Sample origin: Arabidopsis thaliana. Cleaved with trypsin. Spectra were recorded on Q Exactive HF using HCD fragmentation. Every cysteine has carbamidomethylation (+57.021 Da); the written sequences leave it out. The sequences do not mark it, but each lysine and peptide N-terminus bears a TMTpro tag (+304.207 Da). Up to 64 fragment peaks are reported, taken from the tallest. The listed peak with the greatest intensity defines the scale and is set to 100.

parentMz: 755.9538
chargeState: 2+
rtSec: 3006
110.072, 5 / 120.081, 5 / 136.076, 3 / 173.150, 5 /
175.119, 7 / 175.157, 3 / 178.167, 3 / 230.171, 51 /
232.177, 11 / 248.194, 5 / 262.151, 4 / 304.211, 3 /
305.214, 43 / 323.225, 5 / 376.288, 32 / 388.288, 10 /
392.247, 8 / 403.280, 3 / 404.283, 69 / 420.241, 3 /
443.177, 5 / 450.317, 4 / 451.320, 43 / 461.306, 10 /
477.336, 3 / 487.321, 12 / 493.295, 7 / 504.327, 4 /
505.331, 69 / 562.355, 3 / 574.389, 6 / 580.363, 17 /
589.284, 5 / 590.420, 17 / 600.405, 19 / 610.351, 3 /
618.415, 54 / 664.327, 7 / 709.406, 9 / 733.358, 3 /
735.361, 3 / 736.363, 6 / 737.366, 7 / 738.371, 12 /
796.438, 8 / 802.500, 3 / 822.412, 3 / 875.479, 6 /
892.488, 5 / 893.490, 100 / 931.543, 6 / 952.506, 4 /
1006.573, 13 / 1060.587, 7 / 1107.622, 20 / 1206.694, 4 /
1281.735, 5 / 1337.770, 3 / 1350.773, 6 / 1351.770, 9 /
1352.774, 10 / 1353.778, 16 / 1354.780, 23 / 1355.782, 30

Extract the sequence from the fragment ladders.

The precursor ion (m/z 755.9538, charge 2+) has a neutral mass of 1509.893 Da.

The y series is read from the C-terminus and starts from water plus a proton (19.018):
y1 451.320: +432.302 = K(+304.21)
y2 580.363: +129.043 = E
y3 709.406: +129.043 = E
y4 796.438: +87.032 = S
y5 893.490: +97.052 = P
y6 1006.573: +113.083 = L/I
y7 1107.622: +101.049 = T
MH+ minus the last y ion: 403.28 = V with the terminal +304.21

b series | from N-terminus | start H+ (1.007):
b1 404.283: +403.276 = V with the terminal +304.21
b2 505.331: +101.048 = T
b3 618.415: +113.084 = L/I
b5 802.500: +184.085 = maybe P + S; order not shown
b6 931.543: +129.043 = E
b7 1060.587: +129.044 = E
Difference between MH+ less water and the last b ion: 432.30 = K(+304.21)

VTLPSEEK, calculated mass 1509.890 Da, is the peptide that was matched. Caveat: nothing in these steps tells L from I.

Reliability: 0.99
Fragment matches: y5 at 893.490, b1 at 404.283, b2 at 505.331, b3 at 618.415, y1 at 451.320, whole tag at 305.214, a1 at 376.288, y7 at 1107.622, b3-H2O at 600.405, y2 at 580.363, a3 at 590.420, y6 at 1006.573, b2-H2O at 487.321, y3 at 709.406, y4 at 796.438, b7 at 1060.587, y5-H2O at 875.479, b6 at 931.543, int PSEE at 443.177, y2-H2O at 562.355, b5 at 802.500, a2 at 477.336